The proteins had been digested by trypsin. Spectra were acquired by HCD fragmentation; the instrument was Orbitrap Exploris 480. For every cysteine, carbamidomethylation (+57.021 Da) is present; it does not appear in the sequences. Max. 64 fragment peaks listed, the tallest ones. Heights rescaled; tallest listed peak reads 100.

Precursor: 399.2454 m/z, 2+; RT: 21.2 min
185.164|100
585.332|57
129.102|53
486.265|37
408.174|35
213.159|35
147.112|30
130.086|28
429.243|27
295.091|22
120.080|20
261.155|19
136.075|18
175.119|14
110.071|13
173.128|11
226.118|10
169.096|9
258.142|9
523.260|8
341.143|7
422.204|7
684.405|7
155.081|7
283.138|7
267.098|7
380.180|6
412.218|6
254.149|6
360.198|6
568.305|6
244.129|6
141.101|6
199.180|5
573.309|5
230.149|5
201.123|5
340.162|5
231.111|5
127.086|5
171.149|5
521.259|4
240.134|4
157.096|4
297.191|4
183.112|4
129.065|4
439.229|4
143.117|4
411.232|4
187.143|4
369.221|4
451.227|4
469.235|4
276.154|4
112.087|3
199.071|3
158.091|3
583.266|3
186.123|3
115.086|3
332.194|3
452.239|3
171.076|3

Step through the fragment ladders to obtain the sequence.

Precursor m/z 399.2454, charge 2+, neutral mass 796.476 Da.

y series, reading in from the C-terminus, initial value water plus a proton (19.018):
y1 147.112: +128.094 = K
y2 261.155: +114.043 = N
y3 332.194: +71.039 = A
y4 429.243: +97.049 = P
y5 486.265: +57.022 = G
y6 585.332: +99.067 = V
y7 684.405: +99.073 = V
Delta (MH+ - last y): 113.08 = L/I

Assigned peptide LVVGPANK, theoretical mass 796.481 Da. Caveat: nothing in these steps tells L from I.

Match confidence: high
Peak identities: y1 147.112, y2 261.155, y3 332.194, y4 429.243, y5 486.265, y6 585.332, y7 684.405, b2 213.159, y1-18 129.102, y1-17 130.086, y2-17 244.129, y4-18 411.232, y4-17 412.218, y5-17 469.235, y6-17 568.305, a2 185.164, GP-28 internal 127.086, PA-28 internal 141.101, GP internal 155.081, VG internal 157.096, PA internal 169.096, GPA internal 226.118, VGP internal 254.149, PAN internal 283.138, GPAN internal 340.162